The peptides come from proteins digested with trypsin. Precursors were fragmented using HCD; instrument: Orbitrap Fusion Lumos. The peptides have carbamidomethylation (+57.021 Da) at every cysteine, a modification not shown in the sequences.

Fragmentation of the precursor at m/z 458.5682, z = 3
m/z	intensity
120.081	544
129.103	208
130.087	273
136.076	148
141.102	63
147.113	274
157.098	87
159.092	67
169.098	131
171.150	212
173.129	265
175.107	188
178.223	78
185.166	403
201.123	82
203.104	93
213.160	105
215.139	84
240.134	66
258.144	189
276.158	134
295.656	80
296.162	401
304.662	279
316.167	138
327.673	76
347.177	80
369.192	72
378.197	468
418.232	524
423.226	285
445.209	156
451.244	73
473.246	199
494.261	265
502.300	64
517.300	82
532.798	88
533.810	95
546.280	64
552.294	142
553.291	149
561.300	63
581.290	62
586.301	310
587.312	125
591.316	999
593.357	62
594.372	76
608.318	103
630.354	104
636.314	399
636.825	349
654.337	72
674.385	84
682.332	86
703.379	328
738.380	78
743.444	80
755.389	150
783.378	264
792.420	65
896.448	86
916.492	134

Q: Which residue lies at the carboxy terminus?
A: Lysine, written K.

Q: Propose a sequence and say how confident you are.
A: TTNRYFPAFEK
How sure: 99%

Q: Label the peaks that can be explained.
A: 120.081 = imm(F); 129.103 = y1-H2O+; 130.087 = y1-NH3+; 136.076 = imm(Y); 141.102 = PA-CO internal; 147.113 = y1+; 169.098 = PA internal; 175.107 = a2+; 203.104 = b2+; 258.144 = y2-H2O+; 276.158 = y2+; 296.162 = y5++; 316.167 = FPA internal; 423.226 = y3+; 445.209 = PAFE internal; 473.246 = b4+; 494.261 = y4+; 581.290 = NRYF internal; 586.301 = y9++; 591.316 = y5+; 608.318 = a5+; 636.314 = b5+; 636.825 = y10++; 738.380 = y6+; 755.389 = a6+; 783.378 = b6+